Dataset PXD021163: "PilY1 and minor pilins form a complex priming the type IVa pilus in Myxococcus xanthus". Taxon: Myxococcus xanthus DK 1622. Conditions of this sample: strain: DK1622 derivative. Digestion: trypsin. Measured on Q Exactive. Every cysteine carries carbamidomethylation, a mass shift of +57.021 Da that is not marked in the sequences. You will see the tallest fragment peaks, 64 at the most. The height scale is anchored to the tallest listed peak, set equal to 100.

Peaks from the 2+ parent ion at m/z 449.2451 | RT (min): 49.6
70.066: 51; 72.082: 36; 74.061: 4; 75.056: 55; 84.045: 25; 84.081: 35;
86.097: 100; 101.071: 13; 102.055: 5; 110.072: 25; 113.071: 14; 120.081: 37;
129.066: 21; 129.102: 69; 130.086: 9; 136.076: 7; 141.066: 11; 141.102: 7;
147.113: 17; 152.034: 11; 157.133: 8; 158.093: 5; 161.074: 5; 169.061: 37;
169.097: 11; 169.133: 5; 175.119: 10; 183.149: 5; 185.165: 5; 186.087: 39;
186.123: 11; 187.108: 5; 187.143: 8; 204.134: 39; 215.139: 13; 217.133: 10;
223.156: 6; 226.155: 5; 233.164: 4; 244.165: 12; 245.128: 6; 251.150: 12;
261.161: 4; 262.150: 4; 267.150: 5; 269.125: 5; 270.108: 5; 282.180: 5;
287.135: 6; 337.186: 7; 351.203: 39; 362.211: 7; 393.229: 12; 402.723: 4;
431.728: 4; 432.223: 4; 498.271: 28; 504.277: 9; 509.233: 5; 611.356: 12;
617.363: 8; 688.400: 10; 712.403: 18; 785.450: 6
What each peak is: 86.097 is immonium L/I | 129.102 is y1-18 | 186.087 is b2 | 204.134 is y2 | 351.203 is y3 | 120.081 is immonium F | 169.061 is b2-17 | 84.081 is immonium K-17 | 498.271 is y4 | 84.045 is immonium Q-17 | 712.403 is y6 | 147.113 is y1 | 101.071 is immonium Q | 611.356 is y5 | 186.123 is y2-18 | 130.086 is y1-17 | 287.135 is b3 | 158.093 is a2 | 269.125 is b3-18 | 270.108 is b3-17 | 187.108 is y2-17 | 74.061 is immonium T
Candidate: GQTLFFGK
P(correct): 99%
Other possibilities: -
PTMs: none | Mass error: +0.0 ppm | Bonds covered: 6 of 7 | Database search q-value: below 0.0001 | From protein: Cytochrome c (MXAN_5402, Q1D1C4) | Residues: 366-373 | Organism: Myxococcus xanthus